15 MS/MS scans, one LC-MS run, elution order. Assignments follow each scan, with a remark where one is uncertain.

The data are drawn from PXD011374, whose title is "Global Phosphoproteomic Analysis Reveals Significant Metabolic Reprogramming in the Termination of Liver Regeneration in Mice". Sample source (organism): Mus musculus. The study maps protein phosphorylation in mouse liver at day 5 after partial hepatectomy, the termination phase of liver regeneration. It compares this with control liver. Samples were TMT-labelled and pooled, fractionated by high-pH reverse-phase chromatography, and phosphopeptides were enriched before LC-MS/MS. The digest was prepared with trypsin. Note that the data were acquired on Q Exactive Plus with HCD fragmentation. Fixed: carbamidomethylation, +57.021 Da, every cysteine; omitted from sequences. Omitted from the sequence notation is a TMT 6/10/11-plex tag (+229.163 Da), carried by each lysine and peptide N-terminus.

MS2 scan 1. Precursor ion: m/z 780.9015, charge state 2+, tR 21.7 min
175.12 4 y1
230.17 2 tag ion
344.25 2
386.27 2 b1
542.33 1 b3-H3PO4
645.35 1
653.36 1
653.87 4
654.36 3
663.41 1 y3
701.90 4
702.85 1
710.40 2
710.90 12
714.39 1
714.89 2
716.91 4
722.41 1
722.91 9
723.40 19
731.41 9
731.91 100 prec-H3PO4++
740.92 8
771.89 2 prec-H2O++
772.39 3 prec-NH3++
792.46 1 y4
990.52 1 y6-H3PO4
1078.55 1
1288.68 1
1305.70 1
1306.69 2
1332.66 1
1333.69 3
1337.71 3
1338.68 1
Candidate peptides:
- RSS[Phospho]EEMKR: 75%
- RS[Phospho]SEEMKR: 20%
The site of the modification is ambiguous.
Protein: Cytospin-A (Specc1l, Q2KN98)
Position in protein: 947-954
Taxon: Mus musculus
Neutral mass: 1559.788 Da

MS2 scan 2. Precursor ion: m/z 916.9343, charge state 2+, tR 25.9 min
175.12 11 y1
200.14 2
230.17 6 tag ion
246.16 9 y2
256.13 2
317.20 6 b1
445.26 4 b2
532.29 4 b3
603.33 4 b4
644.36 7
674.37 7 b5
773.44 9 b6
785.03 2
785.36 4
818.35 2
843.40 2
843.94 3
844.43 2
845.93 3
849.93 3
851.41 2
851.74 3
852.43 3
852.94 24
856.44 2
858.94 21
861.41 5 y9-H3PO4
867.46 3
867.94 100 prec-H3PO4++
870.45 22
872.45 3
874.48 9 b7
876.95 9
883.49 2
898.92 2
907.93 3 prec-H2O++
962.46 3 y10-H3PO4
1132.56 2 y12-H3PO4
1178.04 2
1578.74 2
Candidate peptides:
- SQSAAVTPSSSTSS[Phospho]AR: 20%
- SQSAAVTPSS[Phospho]STSSAR: 20%
- SQSAAVTPSSS[Phospho]TSSAR: 20%
- SQSAAVTPS[Phospho]SSTSSAR: 15%
- something unlisted: 25%
The site of the modification is ambiguous.
Neutral mass: 1831.854 Da

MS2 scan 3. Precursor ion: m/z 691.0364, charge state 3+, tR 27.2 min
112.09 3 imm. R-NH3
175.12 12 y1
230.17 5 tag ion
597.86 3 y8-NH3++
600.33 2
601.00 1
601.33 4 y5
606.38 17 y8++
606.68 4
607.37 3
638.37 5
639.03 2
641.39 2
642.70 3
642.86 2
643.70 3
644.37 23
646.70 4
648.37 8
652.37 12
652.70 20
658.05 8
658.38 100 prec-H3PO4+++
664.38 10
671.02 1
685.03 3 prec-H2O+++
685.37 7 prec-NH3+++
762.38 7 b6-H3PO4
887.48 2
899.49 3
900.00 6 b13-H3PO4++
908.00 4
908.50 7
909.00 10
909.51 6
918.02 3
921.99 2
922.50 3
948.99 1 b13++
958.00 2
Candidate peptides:
- SSTTSS[Phospho]PKRPSLER: 35%
- S[Phospho]STTSSPKRPSLER: 10%
- SS[Phospho]TTSSPKRPSLER: 5%
- something unlisted: 50%
The site of the modification is ambiguous.
Neutral mass: 2070.087 Da

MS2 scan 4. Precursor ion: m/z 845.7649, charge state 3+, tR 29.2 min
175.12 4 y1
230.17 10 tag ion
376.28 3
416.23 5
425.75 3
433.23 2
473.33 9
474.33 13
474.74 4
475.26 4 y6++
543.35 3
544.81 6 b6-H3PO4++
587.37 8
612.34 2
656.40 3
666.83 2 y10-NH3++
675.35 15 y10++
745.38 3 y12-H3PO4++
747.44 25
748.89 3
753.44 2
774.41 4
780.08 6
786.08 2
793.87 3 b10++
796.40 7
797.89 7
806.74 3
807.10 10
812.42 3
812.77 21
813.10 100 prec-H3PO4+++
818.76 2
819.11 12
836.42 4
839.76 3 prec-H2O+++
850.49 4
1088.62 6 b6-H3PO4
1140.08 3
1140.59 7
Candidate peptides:
- TKEMAS[Phospho]PSSESNESKR: 90%
Elemental formula: C93[13C]12H179N25[15N]3O39PS
Monoisotopic mass: 2534.2656 Da
Precursor error: +2.9 ppm
Protein: SEC23-interacting protein (Sec23ip, Q6NZC7)
Position in protein: 730-745
Taxon: Mus musculus
Neutral mass: 2534.273 Da
Order not shown by the fragments: T1-S6, P7-E10, S11-K15

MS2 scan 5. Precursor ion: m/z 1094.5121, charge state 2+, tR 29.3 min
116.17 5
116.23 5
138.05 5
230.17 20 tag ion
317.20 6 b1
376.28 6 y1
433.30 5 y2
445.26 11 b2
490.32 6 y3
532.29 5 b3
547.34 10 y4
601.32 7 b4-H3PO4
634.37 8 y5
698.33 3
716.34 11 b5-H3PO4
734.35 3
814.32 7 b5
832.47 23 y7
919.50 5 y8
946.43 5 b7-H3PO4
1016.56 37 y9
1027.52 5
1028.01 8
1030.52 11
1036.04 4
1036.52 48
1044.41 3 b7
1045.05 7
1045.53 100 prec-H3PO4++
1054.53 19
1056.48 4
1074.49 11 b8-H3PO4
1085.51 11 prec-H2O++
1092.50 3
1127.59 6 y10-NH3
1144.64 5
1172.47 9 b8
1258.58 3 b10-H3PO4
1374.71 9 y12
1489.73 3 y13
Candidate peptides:
- SQSS[Phospho]DTEQPSPTSGGGK: 95%
Elemental formula: C80[13C]8H145N22[15N]2O38P
Monoisotopic mass: 2187.0098 Da
Precursor error: -0.1 ppm
Protein: Eukaryotic translation initiation factor 4B (Eif4b, Q8BGD9)
Position in protein: 495-511
Taxon: Mus musculus
Neutral mass: 2187.010 Da
Order not shown by the fragments: T6-E7, P11-T12

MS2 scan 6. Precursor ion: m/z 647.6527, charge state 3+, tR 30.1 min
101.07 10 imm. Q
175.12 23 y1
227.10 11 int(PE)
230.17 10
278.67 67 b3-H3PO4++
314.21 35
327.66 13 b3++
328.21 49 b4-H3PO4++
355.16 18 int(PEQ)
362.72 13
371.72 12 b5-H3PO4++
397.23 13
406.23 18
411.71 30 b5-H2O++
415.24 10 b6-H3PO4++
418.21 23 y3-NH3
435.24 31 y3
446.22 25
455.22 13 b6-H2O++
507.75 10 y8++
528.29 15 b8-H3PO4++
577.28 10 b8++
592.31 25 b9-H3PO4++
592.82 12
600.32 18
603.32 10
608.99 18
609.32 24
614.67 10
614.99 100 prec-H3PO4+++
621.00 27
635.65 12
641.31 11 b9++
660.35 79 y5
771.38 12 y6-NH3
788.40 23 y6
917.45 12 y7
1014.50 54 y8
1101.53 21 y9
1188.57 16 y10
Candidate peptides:
- RTS[Phospho]VSSPEQPQPYR: 90%
- RT[Phospho]SVSSPEQPQPYR: 10%
The site of the modification is ambiguous.
Elemental formula: C77[13C]4H131N23[15N]O29P
Monoisotopic mass: 1939.9356 Da
Precursor error: +0.3 ppm
Neutral mass: 1939.936 Da
Order not shown by the fragments: R1-S3, P10-Q11, P12-Y13

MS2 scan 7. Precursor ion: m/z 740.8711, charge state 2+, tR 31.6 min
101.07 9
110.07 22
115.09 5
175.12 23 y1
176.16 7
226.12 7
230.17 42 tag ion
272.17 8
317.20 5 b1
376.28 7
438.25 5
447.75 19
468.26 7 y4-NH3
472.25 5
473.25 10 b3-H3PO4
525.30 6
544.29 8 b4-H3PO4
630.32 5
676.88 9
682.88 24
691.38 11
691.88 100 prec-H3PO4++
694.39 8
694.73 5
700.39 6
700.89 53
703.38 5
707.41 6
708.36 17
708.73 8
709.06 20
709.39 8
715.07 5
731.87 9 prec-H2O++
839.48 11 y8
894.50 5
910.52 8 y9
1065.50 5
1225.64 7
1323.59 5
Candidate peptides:
- SSS[Phospho]APVASPNVR: 60%
- SS[Phospho]SAPVASPNVR: 30%
The site of the modification is ambiguous.
Neutral mass: 1479.728 Da

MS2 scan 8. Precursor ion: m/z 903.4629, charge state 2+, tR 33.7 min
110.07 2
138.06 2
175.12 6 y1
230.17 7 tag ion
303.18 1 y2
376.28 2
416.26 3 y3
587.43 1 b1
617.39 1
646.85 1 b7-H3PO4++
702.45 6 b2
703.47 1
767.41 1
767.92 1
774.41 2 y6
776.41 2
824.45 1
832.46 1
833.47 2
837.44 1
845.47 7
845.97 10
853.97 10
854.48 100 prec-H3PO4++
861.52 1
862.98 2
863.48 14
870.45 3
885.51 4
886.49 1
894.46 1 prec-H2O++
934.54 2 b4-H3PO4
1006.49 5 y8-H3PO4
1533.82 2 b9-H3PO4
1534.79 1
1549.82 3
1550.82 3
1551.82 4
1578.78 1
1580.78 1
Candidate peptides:
- KDYS[Phospho]TQELQR: 98%
Elemental formula: C69[13C]8H127N18[15N]2O27P
Monoisotopic mass: 1804.9126 Da
Precursor error: -0.8 ppm
Protein: Protein Shroom1 (Shroom1, Q5SX79)
Position in protein: 245-254
Taxon: Mus musculus
Neutral mass: 1804.911 Da
Order not shown by the fragments: Y3-S4, T5-E7

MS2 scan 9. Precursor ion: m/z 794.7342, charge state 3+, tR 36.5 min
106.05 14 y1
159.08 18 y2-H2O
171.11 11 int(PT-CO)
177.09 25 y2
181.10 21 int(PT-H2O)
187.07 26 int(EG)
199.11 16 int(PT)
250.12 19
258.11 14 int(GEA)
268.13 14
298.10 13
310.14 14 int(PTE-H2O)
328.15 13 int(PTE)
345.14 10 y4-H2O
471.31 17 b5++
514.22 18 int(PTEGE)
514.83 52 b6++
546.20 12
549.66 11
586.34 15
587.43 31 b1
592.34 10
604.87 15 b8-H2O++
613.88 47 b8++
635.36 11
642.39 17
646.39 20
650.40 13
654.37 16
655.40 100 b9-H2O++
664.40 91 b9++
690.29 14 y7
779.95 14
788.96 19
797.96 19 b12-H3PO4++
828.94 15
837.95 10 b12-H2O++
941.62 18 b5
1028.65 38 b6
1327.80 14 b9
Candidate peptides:
- KPASVSPTTPTS[Phospho]PTEGEAS: 75%
- KPASVSPTTPT[Phospho]SPTEGEAS: 15%
The site of the modification is ambiguous.
Protein: Cytoplasmic dynein 1 light intermediate chain 1 (Dync1li1, Q8R1Q8)
Position in protein: 505-523
Taxon: Mus musculus
Neutral mass: 2381.181 Da

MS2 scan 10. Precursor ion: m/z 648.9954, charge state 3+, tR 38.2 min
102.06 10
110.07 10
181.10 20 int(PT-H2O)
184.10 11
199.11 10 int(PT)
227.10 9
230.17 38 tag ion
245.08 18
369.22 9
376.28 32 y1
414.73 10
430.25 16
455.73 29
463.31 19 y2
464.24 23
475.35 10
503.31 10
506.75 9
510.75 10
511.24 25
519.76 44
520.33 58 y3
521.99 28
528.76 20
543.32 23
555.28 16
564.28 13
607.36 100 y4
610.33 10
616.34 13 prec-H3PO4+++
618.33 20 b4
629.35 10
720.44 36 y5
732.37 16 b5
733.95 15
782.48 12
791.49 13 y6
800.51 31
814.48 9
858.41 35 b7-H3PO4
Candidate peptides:
- SSVDNGS[Phospho]PTALSGSK: 98%
Elemental formula: C72[13C]8H136N19[15N]2O32P
Monoisotopic mass: 1943.9607 Da
Precursor error: +1.9 ppm
Protein: Rho GTPase-activating protein 24 (Arhgap24, Q8C4V1)
Position in protein: 384-398
Taxon: Mus musculus
Neutral mass: 1943.964 Da
Order not shown by the fragments: S1-D4, G6-T9

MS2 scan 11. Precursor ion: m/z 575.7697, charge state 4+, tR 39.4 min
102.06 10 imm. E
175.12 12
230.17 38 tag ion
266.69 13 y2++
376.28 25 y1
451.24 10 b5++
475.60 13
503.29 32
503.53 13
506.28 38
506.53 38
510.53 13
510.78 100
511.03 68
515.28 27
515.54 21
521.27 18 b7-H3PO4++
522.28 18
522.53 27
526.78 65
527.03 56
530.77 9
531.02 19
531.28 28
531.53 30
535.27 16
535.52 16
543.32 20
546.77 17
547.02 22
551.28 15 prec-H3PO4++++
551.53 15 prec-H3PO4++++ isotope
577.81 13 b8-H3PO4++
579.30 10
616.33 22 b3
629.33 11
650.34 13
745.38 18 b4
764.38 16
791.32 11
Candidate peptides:
- AWEERAS[Phospho]LSS[Phospho]M[Oxidation]DRK: 50%
- AWEERAS[Phospho]LS[Phospho]SM[Oxidation]DRK: 40%
The site of the modification is ambiguous.
Protein: Transporter (Slc6a12, Q8VCS9)
Position in protein: 5-18
Taxon: Mus musculus
Neutral mass: 2299.050 Da

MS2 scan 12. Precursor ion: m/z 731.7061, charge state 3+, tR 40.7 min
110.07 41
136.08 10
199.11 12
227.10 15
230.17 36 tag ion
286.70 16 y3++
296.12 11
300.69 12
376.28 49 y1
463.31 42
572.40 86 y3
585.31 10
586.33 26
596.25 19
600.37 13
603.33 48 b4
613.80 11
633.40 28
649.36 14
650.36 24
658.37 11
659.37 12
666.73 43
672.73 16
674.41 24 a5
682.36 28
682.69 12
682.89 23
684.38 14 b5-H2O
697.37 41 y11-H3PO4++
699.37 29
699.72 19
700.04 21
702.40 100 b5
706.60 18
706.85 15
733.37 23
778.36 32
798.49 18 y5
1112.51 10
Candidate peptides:
- GQSTVPPCTAS[Phospho]PEPVK: 80%
- GQSTVPPCT[Phospho]ASPEPVK: 10%
The site of the modification is ambiguous.
Protein: Microtubule-associated protein 4 (Map4, P27546)
Position in protein: 588-603
Taxon: Mus musculus
Neutral mass: 2192.096 Da

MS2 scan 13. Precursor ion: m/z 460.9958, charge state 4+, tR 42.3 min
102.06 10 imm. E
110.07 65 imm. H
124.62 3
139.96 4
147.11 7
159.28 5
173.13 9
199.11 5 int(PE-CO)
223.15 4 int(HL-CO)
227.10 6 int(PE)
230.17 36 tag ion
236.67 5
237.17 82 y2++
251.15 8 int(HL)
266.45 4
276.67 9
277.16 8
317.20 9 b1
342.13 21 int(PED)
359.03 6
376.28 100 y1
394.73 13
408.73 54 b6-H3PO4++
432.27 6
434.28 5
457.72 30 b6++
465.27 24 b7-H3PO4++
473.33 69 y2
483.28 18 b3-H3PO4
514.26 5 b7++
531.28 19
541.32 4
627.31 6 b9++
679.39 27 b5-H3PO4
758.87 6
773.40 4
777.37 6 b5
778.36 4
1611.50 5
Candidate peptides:
- SPS[Phospho]PVHLPEDPK: 95%
Elemental formula: C74[13C]8H132N17[15N]2O26P
Monoisotopic mass: 1839.9538 Da
Precursor error: +0.2 ppm
Protein: La-related protein 4B (Larp4b, Q6A0A2)
Position in protein: 601-612
Taxon: Mus musculus
Neutral mass: 1839.954 Da
Order not shown by the fragments: P2-V5, P8-E9

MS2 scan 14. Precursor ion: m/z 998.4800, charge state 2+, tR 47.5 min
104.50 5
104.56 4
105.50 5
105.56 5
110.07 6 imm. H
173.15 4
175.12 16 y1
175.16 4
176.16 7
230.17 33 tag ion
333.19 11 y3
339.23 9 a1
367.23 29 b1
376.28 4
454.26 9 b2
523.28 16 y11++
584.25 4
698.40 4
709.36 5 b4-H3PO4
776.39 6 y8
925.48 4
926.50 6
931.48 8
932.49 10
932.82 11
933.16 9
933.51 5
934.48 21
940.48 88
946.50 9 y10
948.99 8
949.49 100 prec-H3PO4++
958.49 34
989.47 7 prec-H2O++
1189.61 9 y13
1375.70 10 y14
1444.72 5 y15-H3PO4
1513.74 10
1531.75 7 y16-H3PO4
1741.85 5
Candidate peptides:
- HSS[Phospho]WGSVGLGGSLEASR: 98%
Elemental formula: C79[13C]4H132N24[15N]O30P
Monoisotopic mass: 1994.9414 Da
Precursor error: +2.0 ppm
Protein: Starch-binding domain-containing protein 1 (Stbd1, Q8C7E7)
Position in protein: 194-210
Taxon: Mus musculus
Neutral mass: 1994.945 Da
Order not shown by the fragments: G5-S6, G8-L9, G10-E14, A15-S16

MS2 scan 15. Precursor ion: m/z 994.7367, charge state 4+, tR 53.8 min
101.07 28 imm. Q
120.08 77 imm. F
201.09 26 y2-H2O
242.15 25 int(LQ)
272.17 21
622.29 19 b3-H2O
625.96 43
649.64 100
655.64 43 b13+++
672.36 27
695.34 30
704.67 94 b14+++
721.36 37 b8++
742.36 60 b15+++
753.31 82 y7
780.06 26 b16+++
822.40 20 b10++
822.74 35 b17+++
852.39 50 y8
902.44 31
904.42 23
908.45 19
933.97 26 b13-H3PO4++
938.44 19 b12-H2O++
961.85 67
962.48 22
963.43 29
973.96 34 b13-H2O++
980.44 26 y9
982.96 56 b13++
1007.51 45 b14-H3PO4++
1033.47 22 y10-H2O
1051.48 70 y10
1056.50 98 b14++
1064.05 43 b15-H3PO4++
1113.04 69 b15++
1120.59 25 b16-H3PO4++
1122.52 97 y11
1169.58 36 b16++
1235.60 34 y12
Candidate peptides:
- RS[Phospho]SKEEADMAYSAFLLQSSTIAAQVHDGPQEA: 50%
- RSS[Phospho]KEEADMAYSAFLLQSSTIAAQVHDGPQEA: 40%
The site of the modification is ambiguous.
Protein: Polymeric immunoglobulin receptor (Pigr, O70570)
Position in protein: 740-771
Taxon: Mus musculus
Neutral mass: 3974.918 Da